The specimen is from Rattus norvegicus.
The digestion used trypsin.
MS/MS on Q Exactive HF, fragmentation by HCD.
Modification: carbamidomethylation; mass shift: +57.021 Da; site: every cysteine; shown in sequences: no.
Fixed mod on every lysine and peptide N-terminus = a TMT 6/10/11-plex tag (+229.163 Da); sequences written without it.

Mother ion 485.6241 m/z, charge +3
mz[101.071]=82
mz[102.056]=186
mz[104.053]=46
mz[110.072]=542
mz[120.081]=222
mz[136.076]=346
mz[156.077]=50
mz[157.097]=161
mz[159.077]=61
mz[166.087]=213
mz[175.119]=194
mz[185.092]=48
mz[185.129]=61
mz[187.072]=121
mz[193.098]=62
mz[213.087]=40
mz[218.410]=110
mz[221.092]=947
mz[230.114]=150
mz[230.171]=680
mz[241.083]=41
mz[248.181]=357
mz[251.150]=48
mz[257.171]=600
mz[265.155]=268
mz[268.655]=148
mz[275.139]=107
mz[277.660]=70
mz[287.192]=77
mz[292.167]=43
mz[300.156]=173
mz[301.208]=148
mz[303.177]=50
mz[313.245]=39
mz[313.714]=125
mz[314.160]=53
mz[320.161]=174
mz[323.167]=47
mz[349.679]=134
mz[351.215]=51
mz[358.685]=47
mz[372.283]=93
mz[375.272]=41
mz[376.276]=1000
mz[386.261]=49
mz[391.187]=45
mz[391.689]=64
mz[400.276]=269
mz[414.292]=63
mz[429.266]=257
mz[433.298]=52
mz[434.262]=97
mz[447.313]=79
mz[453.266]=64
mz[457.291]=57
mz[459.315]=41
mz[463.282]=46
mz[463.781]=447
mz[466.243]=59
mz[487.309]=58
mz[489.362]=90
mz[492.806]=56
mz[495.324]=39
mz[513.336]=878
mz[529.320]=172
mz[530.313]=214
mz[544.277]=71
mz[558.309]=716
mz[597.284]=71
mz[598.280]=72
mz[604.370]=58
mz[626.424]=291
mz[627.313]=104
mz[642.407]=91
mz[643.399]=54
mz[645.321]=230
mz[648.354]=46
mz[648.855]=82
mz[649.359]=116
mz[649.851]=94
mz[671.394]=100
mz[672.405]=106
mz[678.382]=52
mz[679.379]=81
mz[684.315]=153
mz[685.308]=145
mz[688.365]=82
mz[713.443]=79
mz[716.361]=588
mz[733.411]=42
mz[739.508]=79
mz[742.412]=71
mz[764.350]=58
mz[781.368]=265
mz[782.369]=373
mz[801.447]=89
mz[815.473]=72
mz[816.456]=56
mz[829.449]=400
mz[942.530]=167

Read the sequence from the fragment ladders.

Since the precursor at m/z 485.6241 has charge 3+, its neutral mass is 1453.850 Da.

From the C-terminus, the y series, with water plus one proton (19.018) as its origin:
y1 376.276: +357.258 = K(+229.16)
y2 513.336: +137.060 = H
y3 626.424: +113.088 = L/I
y4 739.508: +113.084 = L/I
MH+ exceeds the last y ion by 715.35, corresponding to an open gap

From a start of one proton (1.007), the b ions read from the N-terminal end:
b1 287.192: +286.185 = G with the terminal +229.16
b3 544.277: +257.085 = perhaps C(+57.02) + P, or E + Q (order unknown)
b4 645.321: +101.044 = T
b5 716.361: +71.040 = A
b6 829.449: +113.088 = L/I
b7 942.530: +113.081 = L/I
From the final b ion to the full peptide (MH+, water subtracted): 494.32 = perhaps H + K(+229.16) (order unknown)

Reading, N- to C-terminus: G<gap 257.085>TALLHK (unresolved stretches are given as masses). Read L as L or I.

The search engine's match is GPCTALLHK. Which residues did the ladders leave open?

257.085 = PC[+57.0215] (calculated 257.083)
Its calculated mass is 1453.848 Da, and the precursor gives 1453.850.

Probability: 99%
Annotation:
- imm H, 110.07
- intact tag, 230.17
- y2(2+), 257.17
- b1, 287.19
- y3(2+), 313.71
- y1, 376.28
- y2-H2O, 495.32
- y2, 513.34
- b3, 544.28
- y3, 626.42
- b4-H2O, 627.31
- b4, 645.32
- a5, 688.37
- b5, 716.36
- y4, 739.51
- a6, 801.45
- b6, 829.45
- b7, 942.53